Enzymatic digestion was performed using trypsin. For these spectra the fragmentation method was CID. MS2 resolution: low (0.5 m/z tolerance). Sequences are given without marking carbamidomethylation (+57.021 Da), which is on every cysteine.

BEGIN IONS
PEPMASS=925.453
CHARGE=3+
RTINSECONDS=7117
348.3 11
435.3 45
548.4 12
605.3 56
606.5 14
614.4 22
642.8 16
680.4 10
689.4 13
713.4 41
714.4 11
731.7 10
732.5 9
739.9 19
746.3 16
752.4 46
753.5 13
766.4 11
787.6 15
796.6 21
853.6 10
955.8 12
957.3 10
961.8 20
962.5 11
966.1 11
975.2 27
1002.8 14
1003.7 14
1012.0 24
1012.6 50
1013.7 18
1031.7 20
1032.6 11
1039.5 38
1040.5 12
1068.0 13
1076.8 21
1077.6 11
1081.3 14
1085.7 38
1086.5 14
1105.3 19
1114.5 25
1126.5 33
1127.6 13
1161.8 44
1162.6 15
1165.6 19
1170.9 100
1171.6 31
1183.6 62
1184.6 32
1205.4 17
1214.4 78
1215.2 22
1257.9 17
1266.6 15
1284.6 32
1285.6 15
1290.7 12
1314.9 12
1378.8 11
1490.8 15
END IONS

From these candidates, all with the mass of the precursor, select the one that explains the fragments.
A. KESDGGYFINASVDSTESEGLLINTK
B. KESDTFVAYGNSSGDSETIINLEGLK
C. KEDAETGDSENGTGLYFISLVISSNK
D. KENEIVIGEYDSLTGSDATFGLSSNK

D

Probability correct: 99%
Peak annotations:
y3	348.3
y4	435.3
y5	548.4
y6	605.3
y6 isotope	606.5
b5	614.4
y13^2	642.8
b12^2	689.4
b6	713.4
b6 isotope	714.4
y7	752.4
y7 isotope	753.5
b14-H2O^2	787.6
b14^2	796.6
y8	853.6
b18^2	961.8
y19-H2O^2	966.1
y19^2	975.2
b19^2	1012.0
y20^2	1031.7
y10	1039.5
y10 isotope	1040.5
y21^2	1081.3
b20^2	1085.7
b21-H2O^2	1105.3
y11	1126.5
y11 isotope	1127.6
b22-H2O^2	1161.8
y12-H2O	1165.6
b22^2	1170.9
y12	1183.6
y12 isotope	1184.6
b23^2	1214.4
b24^2	1257.9
y13-H2O	1266.6
y13	1284.6
y13 isotope	1285.6
b11	1290.7
b25^2 or y25-H2O^2	1314.9
b13	1490.8